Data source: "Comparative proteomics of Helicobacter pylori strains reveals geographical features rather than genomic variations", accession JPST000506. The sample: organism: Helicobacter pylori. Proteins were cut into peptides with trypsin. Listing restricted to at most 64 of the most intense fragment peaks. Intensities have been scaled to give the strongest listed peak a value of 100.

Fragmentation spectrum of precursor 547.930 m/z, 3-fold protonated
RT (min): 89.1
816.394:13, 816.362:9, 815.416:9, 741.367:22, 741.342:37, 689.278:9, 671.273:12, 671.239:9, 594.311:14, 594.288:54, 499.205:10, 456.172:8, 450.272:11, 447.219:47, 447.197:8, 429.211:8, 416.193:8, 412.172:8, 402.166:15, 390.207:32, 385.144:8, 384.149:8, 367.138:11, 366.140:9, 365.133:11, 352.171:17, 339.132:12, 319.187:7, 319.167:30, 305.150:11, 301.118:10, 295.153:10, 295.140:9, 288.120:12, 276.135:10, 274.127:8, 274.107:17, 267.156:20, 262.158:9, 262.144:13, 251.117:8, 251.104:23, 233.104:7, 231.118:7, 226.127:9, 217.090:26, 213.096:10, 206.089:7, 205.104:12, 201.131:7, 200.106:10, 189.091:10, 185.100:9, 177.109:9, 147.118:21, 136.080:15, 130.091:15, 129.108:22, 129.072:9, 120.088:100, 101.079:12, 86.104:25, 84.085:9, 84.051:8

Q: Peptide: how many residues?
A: 16 amino acid residues.

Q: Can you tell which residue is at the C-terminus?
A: Lysine (K).

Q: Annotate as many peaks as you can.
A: 147.118 -> y1, 262.144 -> y2, 319.167 -> y3, 390.207 -> y4, 447.219 -> y5, 594.288 -> y6, 741.367 -> y7, 217.090 -> b2, 288.120 -> b3, 416.193 -> b4, 689.278 -> b7, 130.091 -> y1-NH3, 429.211 -> y5-H2O, 499.205 -> b5-H2O, 671.273 -> b7-H2O, 189.091 -> a2, 274.107 -> internal-TGD, 276.135 -> internal-FGA, 301.118 -> internal-GAGD, 352.171 -> internal-FFG, 402.166 -> internal-QTGD

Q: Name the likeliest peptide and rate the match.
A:
- TDAQTGDIVFFGAGDK	99%

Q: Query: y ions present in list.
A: y1, y2, y3, y4, y5, y6 and y7.